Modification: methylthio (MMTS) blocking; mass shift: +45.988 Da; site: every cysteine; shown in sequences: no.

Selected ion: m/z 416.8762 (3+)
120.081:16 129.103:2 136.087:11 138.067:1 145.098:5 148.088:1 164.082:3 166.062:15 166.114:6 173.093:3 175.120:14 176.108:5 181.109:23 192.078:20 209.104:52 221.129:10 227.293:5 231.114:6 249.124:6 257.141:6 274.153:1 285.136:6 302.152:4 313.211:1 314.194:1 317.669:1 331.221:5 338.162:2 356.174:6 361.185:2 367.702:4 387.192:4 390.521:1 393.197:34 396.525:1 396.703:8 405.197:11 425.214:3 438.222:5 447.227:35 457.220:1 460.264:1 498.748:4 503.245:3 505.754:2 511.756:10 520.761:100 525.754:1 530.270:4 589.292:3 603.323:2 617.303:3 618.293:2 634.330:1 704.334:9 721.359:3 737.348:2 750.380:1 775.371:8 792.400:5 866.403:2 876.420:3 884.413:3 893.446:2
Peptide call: AHFTASSSERR
Posterior probability: 99%
Mods: none; Elemental formula: C51H81N19O18; Precursor error: +4.9 ppm; Share of listed intensity explained: 78%; Cleavages seen: 10 of 10; Source protein: Large ribosomal subunit protein uL24z (RPL26A, P51414); Residues: 17-27; Observed mass: 1247.607 Da; Order not shown by the fragments: none
Fragment assignments:
120.081 16 imm(F)
129.103 2 ?
136.087 11 ?
138.067 1 ?
145.098 5 int TA-CO
148.088 1 ?
164.082 3 ?
166.062 15 ?
166.114 6 y2 2+
173.093 3 int TA
175.120 14 y1
176.108 5 ?
181.109 23 a2
192.078 20 ?
209.104 52 b2
221.129 10 int FT-CO
227.293 5 ?
231.114 6 int FT-H2O
249.124 6 int FT
257.141 6 int HF-CO
274.153 1 y4 2+
285.136 6 int HF
302.152 4 ?
313.211 1 y2-H2O
314.194 1 y2-NH3
317.669 1 y5 2+
331.221 5 y2
338.162 2 b3-H2O
356.174 6 b3
361.185 2 y6 2+
367.702 4 ?
387.192 4 ?
390.521 1 ?
393.197 34 y10 3+
396.525 1 ?
396.703 8 y7 2+
405.197 11 ?
425.214 3 ?
438.222 5 y8-H2O 2+
447.227 35 y8 2+
457.220 1 b4
460.264 1 y3
498.748 4 ?
503.245 3 ?
505.754 2 ?
511.756 10 y9-H2O 2+
520.761 100 y9 2+
525.754 1 ?
530.270 4 y4-NH3
589.292 3 y10 2+
603.323 2 ?
617.303 3 y5-NH3
618.293 2 ?
634.330 1 y5
704.334 9 y6-NH3
721.359 3 y6
737.348 2 ?
750.380 1 ?
775.371 8 y7-NH3
792.400 5 y7
866.403 2 ?
876.420 3 y8-NH3
884.413 3 ?
893.446 2 y8

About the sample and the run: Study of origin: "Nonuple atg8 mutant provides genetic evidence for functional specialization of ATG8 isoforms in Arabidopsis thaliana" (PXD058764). Origin (species): Arabidopsis thaliana. Sample conditions: strain: Col-0; material: seedlings, 7-day-old; extract: streptavidin pull-down of biotinylated proteins, on-bead trypsin digest. Peptides were produced with trypsin as the protease. Instrument: Orbitrap Exploris 480 (fragmentation by HCD).